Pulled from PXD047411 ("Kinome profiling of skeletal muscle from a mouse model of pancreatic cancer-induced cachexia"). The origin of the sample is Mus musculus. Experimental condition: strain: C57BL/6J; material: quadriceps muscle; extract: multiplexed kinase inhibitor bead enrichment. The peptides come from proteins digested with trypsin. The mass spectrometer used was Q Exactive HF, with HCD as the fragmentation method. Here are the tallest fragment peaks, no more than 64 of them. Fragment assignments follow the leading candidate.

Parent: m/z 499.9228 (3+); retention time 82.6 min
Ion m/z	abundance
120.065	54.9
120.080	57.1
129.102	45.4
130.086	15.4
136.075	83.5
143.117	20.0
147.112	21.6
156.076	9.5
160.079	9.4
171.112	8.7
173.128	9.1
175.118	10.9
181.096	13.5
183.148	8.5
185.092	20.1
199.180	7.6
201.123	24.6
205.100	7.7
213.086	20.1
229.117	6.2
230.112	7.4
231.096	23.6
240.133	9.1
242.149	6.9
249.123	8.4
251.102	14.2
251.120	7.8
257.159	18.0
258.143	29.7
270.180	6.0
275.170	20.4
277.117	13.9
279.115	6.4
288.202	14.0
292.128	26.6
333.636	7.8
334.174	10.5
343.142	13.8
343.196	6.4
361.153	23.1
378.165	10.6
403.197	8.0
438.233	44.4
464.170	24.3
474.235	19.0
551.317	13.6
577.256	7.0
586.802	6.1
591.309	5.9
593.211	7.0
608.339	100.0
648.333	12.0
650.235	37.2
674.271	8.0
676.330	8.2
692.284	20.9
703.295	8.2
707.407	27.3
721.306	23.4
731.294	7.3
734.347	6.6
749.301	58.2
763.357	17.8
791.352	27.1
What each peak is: 147.112 y1 +K, 275.170 y2 +Q, 438.233 y3 +Y, 551.317 y4 +L, 608.339 y5 +G, 707.407 y6 +V, 586.802 y10^2+, 213.086 b2 +DP, 692.284 b6, 791.352 b7 +V, 129.102 y1-18, 130.086 y1-17, 257.159 y2-18, 258.143 y2-17, 591.309 y5-17, 674.271 b6-18, 185.092 a2, 763.357 a7, 270.180 VGL internal, 334.174 GLY internal, 577.256 PLNE[Cation:Na]T internal, 676.330 PLNE[Cation:Na]TV internal, 136.075 imm. Y
Proposed peptides:
- DPLNETVVGLYQK and a sodium ion in place of a proton (+21.982 Da), position not fixed by the fragments (90%)